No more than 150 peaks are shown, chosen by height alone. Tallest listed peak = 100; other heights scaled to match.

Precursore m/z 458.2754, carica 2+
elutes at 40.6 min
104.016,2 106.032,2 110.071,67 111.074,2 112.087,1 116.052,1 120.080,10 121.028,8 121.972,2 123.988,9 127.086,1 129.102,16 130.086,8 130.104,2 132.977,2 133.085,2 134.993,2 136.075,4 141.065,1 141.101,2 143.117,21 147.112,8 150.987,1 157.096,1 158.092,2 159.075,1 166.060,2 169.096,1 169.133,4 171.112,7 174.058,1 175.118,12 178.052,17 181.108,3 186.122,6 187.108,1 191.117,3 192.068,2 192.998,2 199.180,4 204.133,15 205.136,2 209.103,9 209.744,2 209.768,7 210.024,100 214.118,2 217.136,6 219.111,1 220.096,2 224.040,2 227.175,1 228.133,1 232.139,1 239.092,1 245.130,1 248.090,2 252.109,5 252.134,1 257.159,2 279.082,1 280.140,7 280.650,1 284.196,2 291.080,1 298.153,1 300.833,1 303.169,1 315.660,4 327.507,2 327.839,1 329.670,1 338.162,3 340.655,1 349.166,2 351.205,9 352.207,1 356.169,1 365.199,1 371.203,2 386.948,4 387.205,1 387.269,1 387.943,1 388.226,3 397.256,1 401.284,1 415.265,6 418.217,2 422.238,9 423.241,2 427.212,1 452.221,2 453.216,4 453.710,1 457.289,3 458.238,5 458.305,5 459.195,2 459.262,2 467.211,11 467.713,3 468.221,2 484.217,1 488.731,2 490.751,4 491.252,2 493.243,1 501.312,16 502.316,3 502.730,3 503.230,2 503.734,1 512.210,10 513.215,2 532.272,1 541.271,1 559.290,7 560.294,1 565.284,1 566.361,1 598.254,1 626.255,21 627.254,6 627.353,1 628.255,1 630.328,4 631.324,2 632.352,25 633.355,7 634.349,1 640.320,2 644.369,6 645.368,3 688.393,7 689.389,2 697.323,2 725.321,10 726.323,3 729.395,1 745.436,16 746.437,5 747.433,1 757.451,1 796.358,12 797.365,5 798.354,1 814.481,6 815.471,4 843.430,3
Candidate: GIIMLNVR (high, 95%)
Modified residues: none
Theoretical neutral mass: 914.5372 Da
Explained intensity: 17%
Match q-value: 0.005
Residues whose order the peaks leave open: G1-I2, N6-V7
Labelled peaks:
632.352	y5
143.117	a2
501.312	y4
745.436	y6
175.118	y1
171.112	b2
633.355	y5 isotope
746.437	y6 isotope
502.316	y4 isotope
388.226	y3
158.092	y1-NH3
284.196	b3
371.203	y3-NH3
257.159	y2-NH3
112.087	imm(R-NH3)

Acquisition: Enzyme: trypsin. The peptides were measured on Q Exactive HF.